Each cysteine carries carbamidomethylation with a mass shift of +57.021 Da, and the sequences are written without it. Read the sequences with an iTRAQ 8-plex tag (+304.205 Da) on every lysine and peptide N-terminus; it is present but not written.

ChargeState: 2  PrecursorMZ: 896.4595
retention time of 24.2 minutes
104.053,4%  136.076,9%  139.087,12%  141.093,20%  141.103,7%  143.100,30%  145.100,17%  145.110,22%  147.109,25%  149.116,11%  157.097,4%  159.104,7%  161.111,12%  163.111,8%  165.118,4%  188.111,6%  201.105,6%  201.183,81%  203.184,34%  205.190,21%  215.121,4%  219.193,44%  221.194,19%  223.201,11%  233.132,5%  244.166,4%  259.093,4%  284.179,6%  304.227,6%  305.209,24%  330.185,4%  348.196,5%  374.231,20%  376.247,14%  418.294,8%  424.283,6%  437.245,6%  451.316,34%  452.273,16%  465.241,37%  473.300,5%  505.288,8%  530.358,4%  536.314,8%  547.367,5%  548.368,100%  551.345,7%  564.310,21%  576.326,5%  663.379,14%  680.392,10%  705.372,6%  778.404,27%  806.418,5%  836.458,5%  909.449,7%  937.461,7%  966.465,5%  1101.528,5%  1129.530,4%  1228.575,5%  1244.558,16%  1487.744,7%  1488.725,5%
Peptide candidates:
* CVVDMGYDPK (confidence 99%)
Elemental formula: C64[13C]14H126N18[15N]2O23S2
Calculated mass: 1790.9157 Da
Mass error: -6.2 ppm
Matched intensity: 36%
Backbone bonds with an ion: 9 of 9
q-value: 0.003
From protein: Water-soluble carotenoid protein (MAE_18910, B0JWN3)
Specificity: one end was not made by the enzyme
Order taken from the database: none
Annotation: [(104.053, "immonium M"), (136.076, "immonium Y"), (305.209, "cleaved tag"), (437.245, "a1"), (451.316, "y1"), (465.241, "b1"), (530.358, "y2-H2O"), (536.314, "a2"), (548.368, "y2"), (564.310, "b2"), (663.379, "b3"), (778.404, "b4"), (909.449, "b5"), (966.465, "b6"), (1101.528, "a7"), (1129.530, "b7"), (1244.558, "b8")]

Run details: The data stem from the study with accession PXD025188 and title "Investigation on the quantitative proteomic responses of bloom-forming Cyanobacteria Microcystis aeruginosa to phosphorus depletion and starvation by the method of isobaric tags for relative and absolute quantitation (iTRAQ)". Organism of origin: Microcystis aeruginosa. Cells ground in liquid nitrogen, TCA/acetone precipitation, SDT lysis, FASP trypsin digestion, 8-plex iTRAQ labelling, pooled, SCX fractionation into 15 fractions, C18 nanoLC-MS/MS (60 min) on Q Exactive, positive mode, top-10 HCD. Recorded for this sample: strain: FACHB-905; material: cells; medium: BG-11 with varied phosphorus; time: 7 days; mixed conditions: phosphorus 5.4 mg/L (2 replicates), 0.054 mg/L (3 replicates), 0 mg/L (3 replicates); fraction: SCX fraction 6. Digested with trypsin. Instrument: Q Exactive HF, HCD.